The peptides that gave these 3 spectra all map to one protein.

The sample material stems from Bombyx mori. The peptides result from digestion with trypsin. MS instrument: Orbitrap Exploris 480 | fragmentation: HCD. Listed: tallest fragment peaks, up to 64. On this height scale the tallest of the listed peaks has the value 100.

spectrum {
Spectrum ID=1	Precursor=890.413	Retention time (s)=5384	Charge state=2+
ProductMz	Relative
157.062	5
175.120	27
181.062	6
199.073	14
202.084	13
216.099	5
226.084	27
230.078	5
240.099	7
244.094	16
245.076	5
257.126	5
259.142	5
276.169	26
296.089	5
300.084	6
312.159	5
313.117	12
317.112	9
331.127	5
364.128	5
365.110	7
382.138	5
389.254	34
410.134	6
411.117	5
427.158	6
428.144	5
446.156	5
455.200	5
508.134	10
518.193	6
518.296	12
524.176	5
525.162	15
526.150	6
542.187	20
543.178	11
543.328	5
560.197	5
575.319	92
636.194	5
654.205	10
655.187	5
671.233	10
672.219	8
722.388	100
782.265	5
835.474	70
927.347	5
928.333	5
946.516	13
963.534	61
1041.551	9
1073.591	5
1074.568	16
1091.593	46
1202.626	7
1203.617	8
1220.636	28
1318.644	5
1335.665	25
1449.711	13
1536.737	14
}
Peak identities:
175.120	y1 +R
276.169	y2 +T
389.254	y3 +L
518.296	y4 +E
575.319	y5 +G
722.388	y6 +F
835.474	y7 +L
963.534	y8 +Q
1091.593	y9 +Q
1220.636	y10 +E
1335.665	y11 +D
1449.711	y12 +N
1536.737	y13 +S
244.094	b2 +EN
331.127	b3 +S
560.197	b5 +ND
259.142	y2-NH3
1073.591	y9-H2O
1074.568	y9-NH3
1202.626	y10-H2O
1203.617	y10-NH3
1318.644	y11-NH3
226.084	b2-H2O
313.117	b3-H2O
427.158	b4-H2O
428.144	b4-NH3
542.187	b5-H2O
671.233	b6-H2O
672.219	b6-NH3
927.347	b8-H2O
928.333	b8-NH3
216.099	a2
202.084	NS internal
230.078	ND internal
257.126	QQ internal
317.112	SND internal
446.156	SNDE internal
Sequences that fit:
1. ENSNDEQQLFGELTR | 99%

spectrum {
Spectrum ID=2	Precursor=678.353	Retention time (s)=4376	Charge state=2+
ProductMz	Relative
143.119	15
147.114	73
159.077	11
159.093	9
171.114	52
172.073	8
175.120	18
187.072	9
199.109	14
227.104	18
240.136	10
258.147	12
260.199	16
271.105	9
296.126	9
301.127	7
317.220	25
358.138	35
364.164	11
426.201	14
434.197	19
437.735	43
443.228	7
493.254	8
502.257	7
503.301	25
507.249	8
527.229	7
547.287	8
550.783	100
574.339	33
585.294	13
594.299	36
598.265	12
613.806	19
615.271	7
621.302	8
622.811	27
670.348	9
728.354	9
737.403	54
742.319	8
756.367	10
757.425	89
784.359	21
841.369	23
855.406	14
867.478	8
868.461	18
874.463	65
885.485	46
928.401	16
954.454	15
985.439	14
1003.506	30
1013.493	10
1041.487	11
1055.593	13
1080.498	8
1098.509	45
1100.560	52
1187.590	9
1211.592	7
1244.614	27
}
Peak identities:
175.120	y1 +R
547.287	y5
757.425	y7 +PL
885.485	y8 +Q
1055.593	y10 +GI
187.072	b2 +DA
358.138	b4 +NG
867.478	y8-H2O
868.461	y8-NH3
159.077	a2
Sequences that fit:
1. DANGIQPLIGSDR | 99%

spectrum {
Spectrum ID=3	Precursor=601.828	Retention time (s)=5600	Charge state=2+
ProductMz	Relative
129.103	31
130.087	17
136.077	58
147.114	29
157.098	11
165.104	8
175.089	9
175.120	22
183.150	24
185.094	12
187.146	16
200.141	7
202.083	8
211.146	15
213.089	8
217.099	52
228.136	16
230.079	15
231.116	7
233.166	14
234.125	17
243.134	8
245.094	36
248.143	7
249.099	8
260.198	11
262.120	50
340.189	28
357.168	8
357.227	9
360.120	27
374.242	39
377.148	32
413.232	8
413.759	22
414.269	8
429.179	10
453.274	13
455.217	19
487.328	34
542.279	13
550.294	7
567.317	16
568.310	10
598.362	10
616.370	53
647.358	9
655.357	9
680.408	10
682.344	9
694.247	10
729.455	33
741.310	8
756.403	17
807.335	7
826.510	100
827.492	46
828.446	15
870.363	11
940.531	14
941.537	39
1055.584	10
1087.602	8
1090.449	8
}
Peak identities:
147.114	y1 +K
260.198	y2 +L
374.242	y3 +N
487.328	y4 +I
616.370	y5 +E
729.455	y6 +I
826.510	y7 +P
413.759	y7++
941.537	y8 +D
1055.584	y9 +N
262.120	b2 +FN
377.148	b3 +D
129.103	y1-H2O
130.087	y1-NH3
598.362	y5-H2O
245.094	b2-NH3
360.120	b3-NH3
234.125	a2
183.150	PI-CO internal
185.094	DP-CO internal
200.141	IN-CO internal
202.083	ND-CO internal
211.146	PI internal
213.089	DP internal
228.136	IN internal
230.079	ND internal
243.134	IE internal
340.189	PIE internal
453.274	PIEI internal
455.217	DPIE internal
567.317	PIEIN internal
Sequences that fit:
1. FNDPIEINLK | 99%
Apparently also in the isolation window: VTSHSNDEYGVQFIATIEHTR/4 at m/z 601.80, with y1 175.120, y3 413.232, y5 655.357, y6 756.403, b8 870.363, y8 940.531, y9 1087.602, b10 1090.449

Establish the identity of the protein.
30K protein 24 (101735775, H9B457).

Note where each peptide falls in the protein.
DANGIQPLIGSDR (163-175), FNDPIEINLK (205-214), ENSNDEQQLFGELTR (215-229).

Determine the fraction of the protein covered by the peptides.
Sequence coverage: 38/244 residues, 16%.